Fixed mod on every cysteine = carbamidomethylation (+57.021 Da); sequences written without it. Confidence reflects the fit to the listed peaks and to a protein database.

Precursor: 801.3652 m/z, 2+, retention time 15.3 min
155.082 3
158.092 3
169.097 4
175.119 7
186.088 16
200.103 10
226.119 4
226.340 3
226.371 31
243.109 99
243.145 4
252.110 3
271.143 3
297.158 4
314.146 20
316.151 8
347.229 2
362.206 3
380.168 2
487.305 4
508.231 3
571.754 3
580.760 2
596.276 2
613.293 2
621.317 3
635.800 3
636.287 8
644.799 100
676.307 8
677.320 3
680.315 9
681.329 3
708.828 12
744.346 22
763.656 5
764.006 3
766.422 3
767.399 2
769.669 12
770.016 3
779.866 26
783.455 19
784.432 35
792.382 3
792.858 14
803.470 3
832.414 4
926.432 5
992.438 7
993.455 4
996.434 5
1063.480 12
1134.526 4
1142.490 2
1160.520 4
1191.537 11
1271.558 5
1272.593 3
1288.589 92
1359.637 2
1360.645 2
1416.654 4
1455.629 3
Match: [Carbamyl]-AAGAPGAACRPGCSQK
Assignment confidence: very likely, 85%
Calculated mass: 1600.7198 Da
Mass error: -2.5 ppm
Explained intensity: 70%
Bonds covered: 12 of 15
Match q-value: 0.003
Organism: Homo sapiens
Measured neutral mass: 1600.716 Da
Order not shown by the fragments: P11-C13, S14-Q15
Fragment ions:
155.082 3 int(PG)
158.092 3 a2
169.097 4 int(AP)
175.119 7 none
186.088 16 b2
200.103 10 int(AGA)
226.119 4 int(GAP)
226.340 3 none
226.371 31 none
243.109 99 b3
243.145 4 none
252.110 3 none
271.143 3 none
297.158 4 int(AGAP)
314.146 20 b4
316.151 8 none
347.229 2 none
362.206 3 y3
380.168 2 none
487.305 4 none
508.231 3 none
571.754 3 none
580.760 2 none
596.276 2 y11++
613.293 2 int(PGAACR)
621.317 3 none
635.800 3 y12-H2O++
636.287 8 y12-NH3++
644.799 100 y12++
676.307 8 y6
677.320 3 none
680.315 9 y13++
681.329 3 none
708.828 12 y14++
744.346 22 y15++
763.656 5 none
764.006 3 none
766.422 3 none
767.399 2 none
769.669 12 none
770.016 3 none
779.866 26 none
783.455 19 none
784.432 35 none
792.382 3 none
792.858 14 p-NH3++
803.470 3 none
832.414 4 y7
926.432 5 b10
992.438 7 y8
993.455 4 none
996.434 5 none
1063.480 12 y9
1134.526 4 y10
1142.490 2 none
1160.520 4 none
1191.537 11 y11
1271.558 5 y12-NH3
1272.593 3 none
1288.589 92 y12
1359.637 2 y13
1360.645 2 y13 isotope
1416.654 4 y14
1455.629 3 b15

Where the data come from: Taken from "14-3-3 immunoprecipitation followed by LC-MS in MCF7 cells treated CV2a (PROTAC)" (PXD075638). Derived from Homo sapiens. Sample conditions: strain: MCF7; material: cells; extract: pan-14-3-3 immunoprecipitation. The proteins had been digested by trypsin. Fragmentation: HCD; instrument: Orbitrap Exploris 480.